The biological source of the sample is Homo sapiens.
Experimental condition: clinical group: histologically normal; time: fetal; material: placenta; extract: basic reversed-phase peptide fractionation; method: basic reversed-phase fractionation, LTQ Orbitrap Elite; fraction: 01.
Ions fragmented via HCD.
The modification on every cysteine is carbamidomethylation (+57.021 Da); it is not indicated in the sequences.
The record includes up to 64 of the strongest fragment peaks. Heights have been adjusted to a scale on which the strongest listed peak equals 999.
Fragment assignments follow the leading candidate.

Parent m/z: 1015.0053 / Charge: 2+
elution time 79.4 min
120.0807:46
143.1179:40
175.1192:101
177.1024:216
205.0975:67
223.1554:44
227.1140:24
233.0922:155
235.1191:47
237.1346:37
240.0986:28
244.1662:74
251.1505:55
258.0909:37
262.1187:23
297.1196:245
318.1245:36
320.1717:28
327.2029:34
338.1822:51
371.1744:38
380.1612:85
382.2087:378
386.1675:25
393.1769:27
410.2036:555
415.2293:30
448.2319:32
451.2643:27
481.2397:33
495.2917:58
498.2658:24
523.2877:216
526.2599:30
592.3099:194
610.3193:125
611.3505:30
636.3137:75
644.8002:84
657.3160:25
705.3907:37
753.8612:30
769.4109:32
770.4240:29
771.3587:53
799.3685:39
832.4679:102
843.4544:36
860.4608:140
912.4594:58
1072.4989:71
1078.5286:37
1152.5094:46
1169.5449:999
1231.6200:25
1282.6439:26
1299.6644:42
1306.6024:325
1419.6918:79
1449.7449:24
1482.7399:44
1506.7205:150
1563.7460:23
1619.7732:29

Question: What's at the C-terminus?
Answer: Arginine [R].

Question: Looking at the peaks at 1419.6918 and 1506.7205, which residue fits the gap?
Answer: They sit 87.0287 apart, and that matches serine (S) (residue mass 87.0320).

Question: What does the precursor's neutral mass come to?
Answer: 2027.996 Da, the result of (m/z minus 1.00728) times 2.

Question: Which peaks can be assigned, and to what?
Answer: 175.1192 [y1]; 223.1554 [LH-CO internal]; 235.1191 [HP internal]; 240.0986 [b2]; 251.1505 [LH internal]; 258.0909 [PC internal]; 297.1196 [b3]; 318.1245 [y2-NH3]; 320.1717 [SLH-H2O internal]; 338.1822 [SLH internal]; 371.1744 [PCL internal]; 382.2087 [a4]; 393.1769 [b4-NH3]; 410.2036 [b4]; 448.2319 [y3]; 451.2643 [LSLH internal]; 495.2917 [a5]; 523.2877 [b5]; 592.3099 [b6-H2O]; 610.3193 [b6]; 636.3137 [y5]; 644.8002 [y10-H2O 2+]; 705.3907 [b7-H2O]; 753.8612 [y12 2+]; 799.3685 [y6]; 832.4679 [a8]; 860.4608 [b8]; 912.4594 [y7]; 1072.4989 [y8]; 1152.5094 [y9-NH3]; 1169.5449 [y9]; 1306.6024 [y10]; 1419.6918 [y11]; 1506.7205 [y12]

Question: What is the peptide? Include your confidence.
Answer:
1) (-17.03)-QQGLLSLHPCLYSTLCR, 99%

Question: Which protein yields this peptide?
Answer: Laminin subunit alpha-5 (LAMA5, O15230), residues 1136 to 1152.